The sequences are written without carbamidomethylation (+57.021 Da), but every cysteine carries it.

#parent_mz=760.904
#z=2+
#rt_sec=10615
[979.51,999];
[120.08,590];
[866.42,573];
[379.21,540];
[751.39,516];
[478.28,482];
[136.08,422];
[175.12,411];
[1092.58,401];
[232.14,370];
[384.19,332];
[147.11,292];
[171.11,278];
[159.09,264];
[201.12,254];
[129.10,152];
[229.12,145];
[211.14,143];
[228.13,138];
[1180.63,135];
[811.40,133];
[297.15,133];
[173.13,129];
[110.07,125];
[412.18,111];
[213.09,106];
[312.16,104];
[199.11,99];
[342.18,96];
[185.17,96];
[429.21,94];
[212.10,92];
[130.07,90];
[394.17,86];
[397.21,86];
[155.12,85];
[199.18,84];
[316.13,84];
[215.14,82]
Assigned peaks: 175.12 (y1), 232.14 (y2), 379.21 (y3), 478.28 (y4), 866.42 (y7), 979.51 (y8), 171.11 (b2), 228.13 (b3), 342.18 (b4), 429.21 (b5), 412.18 (b5-NH3), 173.13 (int SL-CO), 201.12 (int SL), 316.13 (int GGNS), 120.08 (immonium F)
Potential peptides:
  LGGNSLLECVVFGR | 90%
PTMs: only the fixed ones
Matched intensity: 55%
Bond coverage: 10 of 13
Residues whose order the peaks leave open: L1-G2, E8-V10

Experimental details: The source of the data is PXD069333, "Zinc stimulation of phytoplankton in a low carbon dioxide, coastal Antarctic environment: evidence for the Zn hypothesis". Experimental condition: organism: marine phytoplankton community (marine metagenome); material: seawater particulate biomass on GFF filter; setting: coastal Antarctic surface ocean, shipboard incubation. The proteins had been digested by trypsin. The instrument used was Orbitrap Fusion.